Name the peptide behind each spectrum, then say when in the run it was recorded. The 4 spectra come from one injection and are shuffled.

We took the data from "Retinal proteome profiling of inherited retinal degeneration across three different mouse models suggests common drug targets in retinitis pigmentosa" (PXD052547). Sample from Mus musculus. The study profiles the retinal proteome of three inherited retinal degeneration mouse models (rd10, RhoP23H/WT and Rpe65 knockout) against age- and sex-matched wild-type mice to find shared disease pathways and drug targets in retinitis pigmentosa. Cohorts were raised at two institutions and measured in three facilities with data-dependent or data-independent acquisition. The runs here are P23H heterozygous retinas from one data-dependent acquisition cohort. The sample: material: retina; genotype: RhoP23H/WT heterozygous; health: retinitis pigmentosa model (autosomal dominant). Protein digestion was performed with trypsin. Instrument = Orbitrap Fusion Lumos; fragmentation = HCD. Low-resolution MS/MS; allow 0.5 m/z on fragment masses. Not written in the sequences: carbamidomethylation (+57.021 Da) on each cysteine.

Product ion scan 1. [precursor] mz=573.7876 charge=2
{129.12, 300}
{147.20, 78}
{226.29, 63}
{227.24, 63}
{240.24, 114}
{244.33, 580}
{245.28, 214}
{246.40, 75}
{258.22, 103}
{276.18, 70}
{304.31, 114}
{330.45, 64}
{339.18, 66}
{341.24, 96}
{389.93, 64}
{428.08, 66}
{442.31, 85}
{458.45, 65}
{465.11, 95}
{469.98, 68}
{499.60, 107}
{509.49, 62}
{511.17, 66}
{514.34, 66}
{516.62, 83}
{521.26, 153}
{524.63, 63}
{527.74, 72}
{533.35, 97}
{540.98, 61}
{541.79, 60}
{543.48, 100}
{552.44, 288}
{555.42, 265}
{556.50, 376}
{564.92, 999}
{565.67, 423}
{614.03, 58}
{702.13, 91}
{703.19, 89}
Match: KQELDEQEK
ID confidence: 98%
Assigned peaks:
y1 +K	147.20
y2 +E	276.18
y4 +EQ	533.35
b4	499.60
y1-H2O	129.12
b2-NH3	240.24
y2-H2O or y4-H2O^2	258.22
p-H2O^2	564.92
Retention time: 27.5 min

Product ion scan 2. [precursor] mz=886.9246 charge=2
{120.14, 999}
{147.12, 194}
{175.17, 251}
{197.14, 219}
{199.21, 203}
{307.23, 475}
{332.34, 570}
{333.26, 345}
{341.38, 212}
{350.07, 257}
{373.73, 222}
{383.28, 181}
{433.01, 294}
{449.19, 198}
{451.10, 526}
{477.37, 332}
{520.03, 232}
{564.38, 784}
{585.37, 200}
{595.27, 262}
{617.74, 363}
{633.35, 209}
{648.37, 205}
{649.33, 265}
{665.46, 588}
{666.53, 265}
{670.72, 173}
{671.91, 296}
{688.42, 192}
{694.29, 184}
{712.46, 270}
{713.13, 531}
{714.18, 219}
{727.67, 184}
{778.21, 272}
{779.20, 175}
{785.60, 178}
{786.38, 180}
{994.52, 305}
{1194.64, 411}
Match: DSFTQSLESLTSGLCK
ID confidence: 99%
Assigned peaks:
y1 +K	147.12
y2 +C	307.23
y4 +GL	477.37
y5 +S	564.38
y6 +T	665.46
y9 +ESL	994.52
y11 +SL	1194.64
y13^2 +TQ	712.46
y14^2 +F	786.38
b3 +DSF	350.07
b4 +T	451.10
b3-H2O	332.34
b6-NH3	649.33
a2	175.17
b6-H2O or y6-NH3	648.37
Imm-F	120.14
y6 M+1	666.53
Retention time: 80.6 min

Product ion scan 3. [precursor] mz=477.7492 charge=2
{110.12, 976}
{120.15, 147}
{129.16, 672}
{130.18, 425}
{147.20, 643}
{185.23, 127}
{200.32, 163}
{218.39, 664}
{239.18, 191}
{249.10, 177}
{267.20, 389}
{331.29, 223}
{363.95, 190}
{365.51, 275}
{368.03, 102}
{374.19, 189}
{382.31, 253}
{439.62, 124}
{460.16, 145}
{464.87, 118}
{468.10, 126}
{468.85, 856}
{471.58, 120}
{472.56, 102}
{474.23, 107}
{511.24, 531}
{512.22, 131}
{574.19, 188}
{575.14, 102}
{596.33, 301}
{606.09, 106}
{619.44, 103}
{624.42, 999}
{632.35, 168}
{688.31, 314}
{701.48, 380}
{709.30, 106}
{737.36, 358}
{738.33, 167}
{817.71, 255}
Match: HEDELLAK
ID confidence: 90%
Could also be: DEIEHLAK - 5%
More than one sequence is compatible with the scan.
Assigned peaks, taking the likeliest candidate:
y1 +K	147.20
y2 +A	218.39
y3 +L	331.29
y6 +DEL	688.31
y7 +E	817.71
b2 +HE	267.20
b3 +D	382.31
b4 +E	511.24
b5 +L	624.42
b6 +L	737.36
y1-H2O	129.16
y2-H2O	200.32
b2-H2O	249.10
a2	239.18
p-H2O^2	468.85
b4 M+1	512.22
b6 M+1	738.33
Retention time: 30.7 min

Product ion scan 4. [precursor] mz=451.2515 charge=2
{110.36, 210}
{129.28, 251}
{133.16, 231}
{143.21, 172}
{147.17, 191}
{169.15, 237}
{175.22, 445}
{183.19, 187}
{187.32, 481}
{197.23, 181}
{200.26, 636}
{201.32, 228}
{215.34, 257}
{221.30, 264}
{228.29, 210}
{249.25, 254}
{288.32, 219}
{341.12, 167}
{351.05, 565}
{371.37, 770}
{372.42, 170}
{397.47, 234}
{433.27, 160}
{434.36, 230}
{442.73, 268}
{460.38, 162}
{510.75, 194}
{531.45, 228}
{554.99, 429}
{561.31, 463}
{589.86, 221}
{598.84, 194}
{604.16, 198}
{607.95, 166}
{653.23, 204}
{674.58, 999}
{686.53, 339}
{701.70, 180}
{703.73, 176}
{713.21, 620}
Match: LNLTTDPK
ID confidence: 90%
Assigned peaks:
y1 +K	147.17
y4 +TDP	460.38
y5 +T	561.31
y6 +L	674.58
b2 +LN	228.29
y1-H2O	129.28
a2	200.26
Retention time: 45.4 min